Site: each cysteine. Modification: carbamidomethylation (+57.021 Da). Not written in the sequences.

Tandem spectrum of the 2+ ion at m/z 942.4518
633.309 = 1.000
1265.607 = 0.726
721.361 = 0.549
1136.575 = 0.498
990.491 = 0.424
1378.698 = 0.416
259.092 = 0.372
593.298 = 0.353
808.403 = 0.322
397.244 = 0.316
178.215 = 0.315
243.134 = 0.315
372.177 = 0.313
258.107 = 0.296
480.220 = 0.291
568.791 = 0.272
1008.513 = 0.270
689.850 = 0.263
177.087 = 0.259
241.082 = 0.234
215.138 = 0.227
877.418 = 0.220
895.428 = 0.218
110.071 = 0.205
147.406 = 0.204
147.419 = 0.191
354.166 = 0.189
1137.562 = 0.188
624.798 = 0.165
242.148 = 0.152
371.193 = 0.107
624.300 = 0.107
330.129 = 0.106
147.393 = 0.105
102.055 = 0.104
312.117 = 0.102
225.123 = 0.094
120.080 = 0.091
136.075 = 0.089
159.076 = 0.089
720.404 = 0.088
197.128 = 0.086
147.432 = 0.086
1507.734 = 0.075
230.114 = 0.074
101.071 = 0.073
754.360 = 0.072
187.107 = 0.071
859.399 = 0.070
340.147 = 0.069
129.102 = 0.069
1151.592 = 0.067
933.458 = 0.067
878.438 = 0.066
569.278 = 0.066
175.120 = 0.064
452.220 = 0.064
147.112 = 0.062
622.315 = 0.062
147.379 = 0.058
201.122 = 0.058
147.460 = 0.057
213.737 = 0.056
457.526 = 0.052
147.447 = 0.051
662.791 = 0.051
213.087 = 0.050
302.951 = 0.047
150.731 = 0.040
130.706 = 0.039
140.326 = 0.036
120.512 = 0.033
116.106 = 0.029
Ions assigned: 101.071 immonium Q | 102.055 immonium E | 110.071 immonium H | 159.076 y2-H2O | 177.087 y2 | 187.107 a2 | 201.122 int(SL) | 215.138 int(EL-CO) | 225.123 int(EL-H2O) | 230.114 y3-H2O | 241.082 int(EE-H2O) | 242.148 int(LQ) | 243.134 int(EL) | 258.107 int(QE) | 259.092 int(EE) | 312.117 int(EEA-H2O) | 330.129 int(EEA) | 354.166 int(ELE-H2O) | 371.193 int(LQE) | 372.177 int(ELE) | 452.220 a4 | 480.220 b4 | 568.791 b10++ | 593.298 b5 | 624.300 b11-H2O++ | 624.798 b11-NH3++ | 633.309 b11++ | 689.850 b12++ | 721.361 b6 | 754.360 b13++ | 808.403 b7 | 877.418 b8-H2O | 895.428 b8 | 933.458 prec-H2O++ | 990.491 b9-H2O | 1008.513 b9 | 1136.575 b10 | 1137.562 b10 isotope | 1265.607 b11 | 1378.698 b12 | 1507.734 b13
Rank 1: DVQHLQSSLQELEEASA
Reliability: almost certain
Modifications: none
Chemical formula: C78H126N22O32
Theoretical neutral mass: 1882.8908 Da
Share of listed intensity explained: 78%
Backbone bonds with an ion: 11 of 16
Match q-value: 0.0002
Precursor neutral mass: 1882.889 Da
Termini: one end was not made by the enzyme

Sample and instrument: Sample conditions: run type: standard; material: synthetic tryptic peptide pool. Data were collected with HCD fragmentation on Orbitrap Fusion ETD. Sample: chemically synthesised peptides.